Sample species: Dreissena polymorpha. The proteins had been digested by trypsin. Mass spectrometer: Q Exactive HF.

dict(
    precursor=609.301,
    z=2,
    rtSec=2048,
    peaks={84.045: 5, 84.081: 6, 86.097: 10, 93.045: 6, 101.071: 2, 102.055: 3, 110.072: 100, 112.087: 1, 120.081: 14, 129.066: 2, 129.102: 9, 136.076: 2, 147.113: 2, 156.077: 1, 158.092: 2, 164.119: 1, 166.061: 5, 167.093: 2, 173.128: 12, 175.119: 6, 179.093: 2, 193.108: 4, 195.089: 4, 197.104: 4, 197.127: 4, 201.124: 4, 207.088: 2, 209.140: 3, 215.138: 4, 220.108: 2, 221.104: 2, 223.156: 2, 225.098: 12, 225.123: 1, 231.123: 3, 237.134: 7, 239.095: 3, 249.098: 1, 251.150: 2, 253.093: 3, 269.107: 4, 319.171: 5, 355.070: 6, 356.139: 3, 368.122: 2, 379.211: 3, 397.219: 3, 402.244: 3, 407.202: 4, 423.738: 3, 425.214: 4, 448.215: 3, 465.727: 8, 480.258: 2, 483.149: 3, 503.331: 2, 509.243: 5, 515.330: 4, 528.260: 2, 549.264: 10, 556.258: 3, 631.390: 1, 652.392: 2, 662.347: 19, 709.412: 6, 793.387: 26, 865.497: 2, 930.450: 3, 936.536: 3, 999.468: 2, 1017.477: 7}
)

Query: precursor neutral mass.
Neutral mass: 1216.587 Da; formula: (m/z − 1.00728) × 2.

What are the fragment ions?
- 175.119: y(1) +R
- 319.171: y(3) +SG
- 448.215: y(4) +E
- 549.264: y(5) +T
- 662.347: y(6) +L
- 793.387: y(7) +M
- 930.450: y(8) +H
- 465.727: y(8)++
- 1017.477: y(9) +S
- 509.243: y(9)++
- 201.124: b(2) +SL
- 425.214: b(4) +SH
- 556.258: b(5) +M
- 158.092: y(1)-NH3
- 999.468: y(9)-H2O
- 407.202: b(4)-H2O
- 173.128: a(2)
- 397.219: a(4)
- 528.260: a(5)
- 197.104: int. SH-CO
- 197.127: int. LT-H2O
- 207.088: int. SH-H2O
- 215.138: int. LT
- 225.098: int. SH
- 269.107: int. HM
- 356.139: int. SHM
- 84.045: imm. E-H2O
- 86.097: imm. L/I
- 102.055: imm. E
- 110.072: imm. H
- 112.087: imm. R-NH3

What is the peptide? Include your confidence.
SLSHMLTESGR
Probability: 0.99